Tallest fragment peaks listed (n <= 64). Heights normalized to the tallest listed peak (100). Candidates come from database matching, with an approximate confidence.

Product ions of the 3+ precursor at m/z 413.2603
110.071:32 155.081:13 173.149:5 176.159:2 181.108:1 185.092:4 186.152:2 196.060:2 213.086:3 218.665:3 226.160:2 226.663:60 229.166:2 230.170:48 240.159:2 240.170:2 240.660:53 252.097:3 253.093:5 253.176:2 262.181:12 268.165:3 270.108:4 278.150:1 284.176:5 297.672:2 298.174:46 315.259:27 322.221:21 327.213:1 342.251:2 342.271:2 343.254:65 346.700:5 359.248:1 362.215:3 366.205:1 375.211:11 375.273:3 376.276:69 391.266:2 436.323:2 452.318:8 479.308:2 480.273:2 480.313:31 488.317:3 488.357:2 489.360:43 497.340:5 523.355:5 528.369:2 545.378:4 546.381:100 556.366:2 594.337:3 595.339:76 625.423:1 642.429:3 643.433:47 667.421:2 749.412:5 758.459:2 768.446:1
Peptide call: unidentified

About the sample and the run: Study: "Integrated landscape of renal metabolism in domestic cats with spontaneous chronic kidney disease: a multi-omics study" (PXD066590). The material is from Felis catus. Sample conditions: material: kidney medulla. Proteins were cut into peptides with trypsin. Which instrument? Orbitrap Fusion Lumos.